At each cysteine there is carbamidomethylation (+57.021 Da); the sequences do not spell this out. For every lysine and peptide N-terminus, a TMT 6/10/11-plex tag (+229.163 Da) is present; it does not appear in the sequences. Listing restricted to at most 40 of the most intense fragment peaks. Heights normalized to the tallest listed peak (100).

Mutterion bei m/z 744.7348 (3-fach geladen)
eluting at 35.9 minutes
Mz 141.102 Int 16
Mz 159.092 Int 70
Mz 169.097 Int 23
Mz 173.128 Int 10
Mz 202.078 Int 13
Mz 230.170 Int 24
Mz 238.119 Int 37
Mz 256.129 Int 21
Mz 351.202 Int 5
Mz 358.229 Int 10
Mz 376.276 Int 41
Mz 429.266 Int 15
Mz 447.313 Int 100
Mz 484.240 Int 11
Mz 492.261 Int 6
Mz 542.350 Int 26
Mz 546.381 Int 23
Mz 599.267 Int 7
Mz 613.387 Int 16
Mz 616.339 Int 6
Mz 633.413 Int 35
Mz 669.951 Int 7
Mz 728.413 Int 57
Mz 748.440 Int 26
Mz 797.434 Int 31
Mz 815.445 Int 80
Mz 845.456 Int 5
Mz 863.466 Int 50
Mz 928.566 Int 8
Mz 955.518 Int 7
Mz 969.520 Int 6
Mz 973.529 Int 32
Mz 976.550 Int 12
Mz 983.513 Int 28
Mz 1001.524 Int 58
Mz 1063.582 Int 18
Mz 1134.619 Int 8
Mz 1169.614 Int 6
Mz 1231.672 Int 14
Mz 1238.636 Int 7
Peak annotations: 376.276 (y1 +K), 447.313 (y2 +A), 546.381 (y3 +V), 633.413 (y4 +S), 748.440 (y5 +D), 863.466 (y6 +D), 976.550 (y7 +I), 1063.582 (y8 +S), 1134.619 (y9 +A), 1231.672 (y10 +P), 616.339 (y10²⁺), 358.229 (b1 +Q), 429.266 (b2 +A), 542.350 (b3 +I), 613.387 (b4 +A), 728.413 (b5 +D), 815.445 (b6 +S), 1001.524 (b7 +W), 1169.614 (b9 +PA), 845.456 (y6-H2O), 797.434 (b6-H2O), 983.513 (b7-H2O), 1238.636 (b10-H2O), 973.529 (a7), 141.102 (int PA-CO), 169.097 (int PA), 238.119 (int PAS-H2O), 256.129 (int PAS), 484.240 (int PASID), 599.267 (int PASIDD), 159.092 (W immonium), 230.170 (tag ion)
Rank 1: QAIADSWPASIDDSVAK
Probability correct: 0.99
Matched intensity: 94%
Cleavages seen: 16 of 16
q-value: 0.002

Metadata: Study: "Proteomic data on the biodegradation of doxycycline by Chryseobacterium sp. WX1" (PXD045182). organism=Chryseobacterium sp. P567. Sample details: strain: WX1; material: cells; time: 24 h; medium: doxycycline degradation medium. Digestion enzyme: trypsin. Which instrument and fragmentation? Orbitrap Exploris 480 and HCD.